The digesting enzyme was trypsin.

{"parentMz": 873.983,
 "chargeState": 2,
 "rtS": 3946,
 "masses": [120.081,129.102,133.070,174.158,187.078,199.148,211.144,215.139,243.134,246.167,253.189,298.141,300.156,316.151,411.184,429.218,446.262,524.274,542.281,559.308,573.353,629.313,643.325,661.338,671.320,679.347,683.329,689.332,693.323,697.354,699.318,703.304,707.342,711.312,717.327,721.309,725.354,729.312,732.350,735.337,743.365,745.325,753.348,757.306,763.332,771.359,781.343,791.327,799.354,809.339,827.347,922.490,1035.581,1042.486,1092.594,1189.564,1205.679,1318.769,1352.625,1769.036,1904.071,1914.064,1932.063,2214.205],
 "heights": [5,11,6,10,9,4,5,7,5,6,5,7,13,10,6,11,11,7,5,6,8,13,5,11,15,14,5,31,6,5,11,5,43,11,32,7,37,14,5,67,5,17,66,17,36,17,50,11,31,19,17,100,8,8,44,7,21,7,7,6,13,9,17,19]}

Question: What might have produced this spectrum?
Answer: ELGELLGIPHDLVWR
P(correct): 0.99

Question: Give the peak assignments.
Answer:
m/z 573.353: y(4)
m/z 922.490: y(7)
m/z 1035.581: y(8)
m/z 1092.594: y(9)
m/z 1205.679: y(10)
m/z 1318.769: y(11)
m/z 243.134: b(2)
m/z 300.156: b(3)
m/z 542.281: b(5)
m/z 411.184: b(4)-H2O
m/z 524.274: b(5)-H2O
m/z 215.139: a(2)

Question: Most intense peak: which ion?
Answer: m/z: 922.490 | Ion: y(7) | Description: the last 7 residues (PHDLVWR), charge 1+

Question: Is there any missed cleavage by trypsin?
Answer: Zero.

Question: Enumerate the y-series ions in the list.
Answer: y4, y7, y8, y9, y10 and y11.

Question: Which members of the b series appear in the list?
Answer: b2, b3 and b5.